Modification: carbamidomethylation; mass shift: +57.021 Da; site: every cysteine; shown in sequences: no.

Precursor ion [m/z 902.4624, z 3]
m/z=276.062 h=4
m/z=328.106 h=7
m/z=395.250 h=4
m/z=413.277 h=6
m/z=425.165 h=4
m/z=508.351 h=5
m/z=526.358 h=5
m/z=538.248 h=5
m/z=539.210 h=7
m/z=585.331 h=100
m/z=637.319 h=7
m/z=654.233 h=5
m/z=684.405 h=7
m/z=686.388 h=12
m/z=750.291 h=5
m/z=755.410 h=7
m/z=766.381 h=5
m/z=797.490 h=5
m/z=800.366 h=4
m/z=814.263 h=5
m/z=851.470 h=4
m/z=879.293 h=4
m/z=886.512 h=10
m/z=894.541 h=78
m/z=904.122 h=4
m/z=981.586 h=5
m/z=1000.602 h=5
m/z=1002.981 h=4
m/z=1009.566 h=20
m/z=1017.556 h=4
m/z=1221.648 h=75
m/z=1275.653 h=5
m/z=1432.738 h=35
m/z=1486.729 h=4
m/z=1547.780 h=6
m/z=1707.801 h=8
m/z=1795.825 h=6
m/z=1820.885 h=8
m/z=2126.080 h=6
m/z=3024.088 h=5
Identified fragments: b4 at 413.277; b5-H2O at 508.351; b5 at 526.358; y5 at 585.331; y6 at 684.405; b6 at 686.388; b7-H2O at 755.410; y7 at 797.490; b8 at 886.512; y8 at 894.541; b9-H2O at 981.586
Hits:
- VLLSICSLLCDPNPDNPLVPEIAR | 0.85
Modified residues: only the fixed ones | Calculated mass: 2704.3928 Da | Intensity explained: 47% | Bonds covered: 8 of 23 | Precursor neutral mass: 2704.365 Da | Order not shown by the fragments: V1-S4, S7-L8, L9-N16, P20-R24

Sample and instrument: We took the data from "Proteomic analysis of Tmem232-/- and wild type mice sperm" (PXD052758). The sample is from Mus musculus. Recorded for this sample: material: sperm from caudal epididymis; time: 8 weeks old; multiplexed genotypes: Tmem232 knockout and wild type. Digestion of the proteins employed trypsin. The experiment used timsTOF Pro as its mass spectrometer. Peaks come from MaxQuant's processed lists, in which most multiply charged fragments are given as 1+.